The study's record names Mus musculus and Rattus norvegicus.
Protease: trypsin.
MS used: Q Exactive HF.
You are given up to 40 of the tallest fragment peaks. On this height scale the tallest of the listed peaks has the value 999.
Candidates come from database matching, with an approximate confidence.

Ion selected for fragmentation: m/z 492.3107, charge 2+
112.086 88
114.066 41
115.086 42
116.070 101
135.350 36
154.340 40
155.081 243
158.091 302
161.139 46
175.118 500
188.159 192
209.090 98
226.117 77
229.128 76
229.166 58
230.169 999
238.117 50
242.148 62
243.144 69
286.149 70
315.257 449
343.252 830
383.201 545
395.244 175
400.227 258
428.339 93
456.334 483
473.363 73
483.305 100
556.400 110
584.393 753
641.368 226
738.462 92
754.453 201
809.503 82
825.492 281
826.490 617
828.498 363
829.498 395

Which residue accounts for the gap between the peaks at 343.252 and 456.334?
The interval measures 113.082 and matches leucine or isoleucine (L/I), residue mass 113.084.

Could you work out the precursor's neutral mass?
With 1.00728 as the proton mass, (m/z − 1.00728) × 2 = 982.607 Da.

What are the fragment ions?
175.118 [y(1) +R], 400.227 [y(4) +PGA], 641.368 [y(6) +LQ], 343.252 [b(1) +[TMT6plex]-L], 456.334 [b(2) +L], 584.393 [b(3) +Q], 738.462 [b(5) +PG], 809.503 [b(6) +A], 158.091 [y(1)-NH3], 229.128 [y(2)-NH3], 286.149 [y(3)-NH3], 383.201 [y(4)-NH3], 315.257 [a(1)], 428.339 [a(2)], 556.400 [a(3)], 483.305 [precursor-H2O²⁺], 155.081 [int. PG], 226.117 [int. QP], 242.148 [int. LQ], 112.086 [Imm-R-NH3], 230.169 [tag ion]

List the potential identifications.
[TMT6plex]-LLQPGAR
Assignment confidence: 90%
Next best: none close

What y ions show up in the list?
y1, y4 and y6.